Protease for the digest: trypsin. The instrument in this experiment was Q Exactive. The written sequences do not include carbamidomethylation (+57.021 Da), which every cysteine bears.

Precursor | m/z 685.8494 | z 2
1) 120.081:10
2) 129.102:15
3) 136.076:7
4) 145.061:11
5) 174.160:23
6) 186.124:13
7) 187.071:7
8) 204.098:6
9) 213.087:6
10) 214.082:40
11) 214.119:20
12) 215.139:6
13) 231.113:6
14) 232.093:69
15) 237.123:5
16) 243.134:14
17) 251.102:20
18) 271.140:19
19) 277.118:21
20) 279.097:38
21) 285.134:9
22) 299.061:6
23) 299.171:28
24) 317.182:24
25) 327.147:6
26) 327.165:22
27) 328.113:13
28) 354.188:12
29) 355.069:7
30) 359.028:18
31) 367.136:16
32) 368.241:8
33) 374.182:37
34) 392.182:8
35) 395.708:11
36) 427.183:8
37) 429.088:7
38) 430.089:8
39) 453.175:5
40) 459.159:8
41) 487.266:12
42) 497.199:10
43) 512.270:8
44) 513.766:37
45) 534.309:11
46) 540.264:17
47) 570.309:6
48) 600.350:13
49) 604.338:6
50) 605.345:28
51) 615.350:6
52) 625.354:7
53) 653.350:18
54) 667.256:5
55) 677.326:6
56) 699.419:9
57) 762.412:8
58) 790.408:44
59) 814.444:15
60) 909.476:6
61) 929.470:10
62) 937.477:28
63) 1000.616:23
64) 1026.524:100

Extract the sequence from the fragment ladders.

Given a precursor m/z of 685.8494 and a charge of 2+, the neutral mass equals 1369.684 Da.

y ladder from the C-terminus, baseline water + proton = 19.018:
y2 237.123: +218.105 = a gap (could be A + F, in either order)
y3 374.182: +137.059 = H
y4 487.266: +113.084 = L/I
y5 600.350: +113.084 = L/I
y6 699.419: +99.069 = V
y7 814.444: +115.025 = D
y8 929.470: +115.026 = D
y9 1026.524: +97.054 = P
From the final y ion to the whole peptide (MH+): 344.17 = an unassigned stretch

b ions: N-terminus first, starting mass one proton (1.007):
b2 145.061: +144.054 = a gap (could be G + S, in either order)
b3 232.093: +87.032 = S

Joining the ladders at b 232.093 and y 1026.524: 113.08 = L/I

Putting the steps together: {144.054}SLPDDVLLH{218.105}. This is not a full sequence. I and L are not distinguished.

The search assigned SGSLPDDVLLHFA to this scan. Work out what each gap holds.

SG weighs 144.053, for the gap of 144.054.
FA weighs 218.106, for the gap of 218.105.
Calculated mass 1369.688 Da; observed 1369.684 Da.

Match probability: 99%
Annotated peaks: 120.081 is immonium F, 145.061 is b2+, 204.098 is a3+, 214.082 is b3-H2O+, 232.093 is b3+, 237.123 is y2+, 327.165 is b4-H2O+, 328.113 is int PDD, 374.182 is y3+, 427.183 is int PDDV, 487.266 is y4+, 513.766 is y9++, 540.264 is int PDDVL, 570.309 is y10++, 600.350 is y5+, 653.350 is int PDDVLL, 699.419 is y6+, 814.444 is y7+, 929.470 is y8+, 1026.524 is y9+